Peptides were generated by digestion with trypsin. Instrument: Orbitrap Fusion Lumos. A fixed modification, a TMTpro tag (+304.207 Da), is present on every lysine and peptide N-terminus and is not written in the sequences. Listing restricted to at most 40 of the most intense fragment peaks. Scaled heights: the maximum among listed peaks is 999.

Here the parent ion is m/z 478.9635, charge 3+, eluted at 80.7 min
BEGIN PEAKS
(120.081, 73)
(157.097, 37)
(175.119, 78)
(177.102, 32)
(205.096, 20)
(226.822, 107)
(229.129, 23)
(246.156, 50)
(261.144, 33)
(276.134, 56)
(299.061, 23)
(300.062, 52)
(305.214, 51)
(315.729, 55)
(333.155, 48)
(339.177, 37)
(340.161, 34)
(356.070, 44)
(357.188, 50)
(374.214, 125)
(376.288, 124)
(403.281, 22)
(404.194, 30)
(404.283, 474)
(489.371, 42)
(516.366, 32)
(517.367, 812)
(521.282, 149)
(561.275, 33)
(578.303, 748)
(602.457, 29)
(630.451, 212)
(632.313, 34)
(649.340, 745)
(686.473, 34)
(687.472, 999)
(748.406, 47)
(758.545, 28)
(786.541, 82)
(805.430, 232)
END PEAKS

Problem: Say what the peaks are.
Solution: 175.119 = y1 +R, 246.156 = y2 +A, 374.214 = y3 +Q, 521.282 = y4 +F, 261.144 = y4^2+, 578.303 = y5 +G, 649.340 = y6 +A, 748.406 = y7 +V, 805.430 = y8 +G, 404.283 = b1 +V, 517.367 = b2 +L, 630.451 = b3 +L, 687.472 = b4 +G, 786.541 = b5 +V, 229.129 = y2-NH3, 357.188 = y3-NH3, 561.275 = y5-NH3, 632.313 = y6-NH3, 376.288 = a1, 489.371 = a2, 602.457 = a3, 758.545 = a5, 157.097 = internal GV, 177.102 = internal GF-CO, 205.096 = internal GF, 276.134 = internal FQ, 333.155 = internal GFQ, 404.194 = internal AGFQ, 120.081 = immonium F, 305.214 = intact tag

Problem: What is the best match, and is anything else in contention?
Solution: {"VLLGVAGFQAR": "almost certain"}

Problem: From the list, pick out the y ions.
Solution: y1, y2, y3, y4, y5, y6, y7 and y8.

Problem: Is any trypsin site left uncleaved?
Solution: Missed sites: 0.

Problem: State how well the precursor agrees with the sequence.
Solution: The error is +0.5 ppm relative to the theoretical m/z of 478.9633.

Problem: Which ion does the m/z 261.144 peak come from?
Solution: The signal at m/z 261.144 corresponds to y4^2+, namely the last 4 residues (FQAR), charge 2+.